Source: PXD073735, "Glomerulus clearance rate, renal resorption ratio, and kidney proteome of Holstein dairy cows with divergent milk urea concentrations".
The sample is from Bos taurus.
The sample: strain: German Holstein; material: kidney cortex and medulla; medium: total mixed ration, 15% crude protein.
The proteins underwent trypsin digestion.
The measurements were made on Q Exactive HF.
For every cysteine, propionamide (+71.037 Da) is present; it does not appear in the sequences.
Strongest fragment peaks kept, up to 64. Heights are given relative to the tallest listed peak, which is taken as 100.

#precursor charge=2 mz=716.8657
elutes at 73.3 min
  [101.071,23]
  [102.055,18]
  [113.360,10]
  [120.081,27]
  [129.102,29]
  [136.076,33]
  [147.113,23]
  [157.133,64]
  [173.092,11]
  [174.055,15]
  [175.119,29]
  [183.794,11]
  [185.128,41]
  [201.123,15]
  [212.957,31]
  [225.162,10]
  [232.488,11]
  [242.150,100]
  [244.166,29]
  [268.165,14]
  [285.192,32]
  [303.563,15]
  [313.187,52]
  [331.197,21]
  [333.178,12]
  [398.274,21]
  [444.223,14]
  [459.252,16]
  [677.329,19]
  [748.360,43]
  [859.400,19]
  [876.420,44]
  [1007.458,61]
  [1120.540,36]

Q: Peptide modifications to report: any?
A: Yes, it bears dioxidation on W9.

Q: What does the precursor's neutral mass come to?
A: Using (m/z − 1.00728) × 2, the mass is 1431.717 Da.

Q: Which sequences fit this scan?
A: ALGALMQAW[Dioxidation]AGSPK
Confidence: highly likely
Not ruled out: none

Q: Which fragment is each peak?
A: immonium Q at 101.071, y_1-18 at 129.102, y_1 at 147.113, a_2 at 157.133, b_2 at 185.128, b_3 at 242.150, y_2 at 244.166, a_4 at 285.192, b_4 at 313.187, y_3 at 331.197, y_5 at 459.252, y_6 at 677.329, y_7 at 748.360, y_8-17 at 859.400, y_8 at 876.420, y_9 at 1007.458, y_10 at 1120.540

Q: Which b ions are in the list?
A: b2, b3 and b4.

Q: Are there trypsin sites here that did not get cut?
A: None were missed.

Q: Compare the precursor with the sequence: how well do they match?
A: The mass error is -0.8 ppm, as the calculated m/z is 716.8663.

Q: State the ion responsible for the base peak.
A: m/z 242.150 is due to b_3, that is, the first 3 residues (ALG), charge 1+.